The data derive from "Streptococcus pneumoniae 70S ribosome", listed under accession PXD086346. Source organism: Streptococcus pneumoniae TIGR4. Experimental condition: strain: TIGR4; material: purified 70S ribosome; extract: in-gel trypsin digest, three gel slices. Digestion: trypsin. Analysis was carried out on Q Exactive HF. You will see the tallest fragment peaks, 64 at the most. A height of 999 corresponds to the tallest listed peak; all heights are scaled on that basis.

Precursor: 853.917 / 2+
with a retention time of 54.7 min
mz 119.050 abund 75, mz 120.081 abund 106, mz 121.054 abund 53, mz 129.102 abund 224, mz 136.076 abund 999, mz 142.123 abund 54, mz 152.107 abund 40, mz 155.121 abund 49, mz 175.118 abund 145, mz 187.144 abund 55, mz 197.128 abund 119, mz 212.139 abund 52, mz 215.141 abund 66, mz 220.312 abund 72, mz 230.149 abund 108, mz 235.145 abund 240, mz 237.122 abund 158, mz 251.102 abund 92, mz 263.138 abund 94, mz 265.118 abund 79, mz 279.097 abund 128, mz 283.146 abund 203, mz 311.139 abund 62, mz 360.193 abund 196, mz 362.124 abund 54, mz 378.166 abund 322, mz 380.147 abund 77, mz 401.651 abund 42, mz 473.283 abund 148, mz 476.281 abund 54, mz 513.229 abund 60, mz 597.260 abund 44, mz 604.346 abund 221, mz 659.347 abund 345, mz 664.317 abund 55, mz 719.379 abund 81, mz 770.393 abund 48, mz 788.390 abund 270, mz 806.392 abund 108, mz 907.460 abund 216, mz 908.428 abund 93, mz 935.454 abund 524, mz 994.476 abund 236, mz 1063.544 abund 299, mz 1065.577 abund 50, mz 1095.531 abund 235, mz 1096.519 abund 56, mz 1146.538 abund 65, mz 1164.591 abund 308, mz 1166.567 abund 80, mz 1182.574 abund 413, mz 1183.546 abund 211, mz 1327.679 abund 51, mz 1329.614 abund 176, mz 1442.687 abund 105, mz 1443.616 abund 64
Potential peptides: {"LTYFSTSTSDQTISR": "moderate", "LTYFSTSTSDQTLSR": "very low"}
Precursor neutral mass: 1705.819 Da
Peak labels under the best match:
* 120.08 = imm F
* 136.08 = imm Y
* 175.12 = y1
* 187.14 = a2
* 197.13 = b2-H2O
* 215.14 = b2
* 237.12 = int(TY-CO)
* 265.12 = int(TY)
* 283.15 = int(YF-CO)
* 311.14 = int(YF)
* 360.19 = b3-H2O
* 476.28 = y4
* 604.35 = y5
* 719.38 = y6
* 788.39 = y7-H2O
* 806.39 = y7
* 907.46 = y8
* 994.48 = y9
* 1095.53 = y10
* 1182.57 = y11
* 1329.61 = y12
Likely co-fragmented peptide: VYDYTKFEGEGAAVR, charge 2, m/z 852.91; its peaks: b2 263.14, b3 378.17, y5 473.28, y7 659.35, y9 935.45, y13 1442.69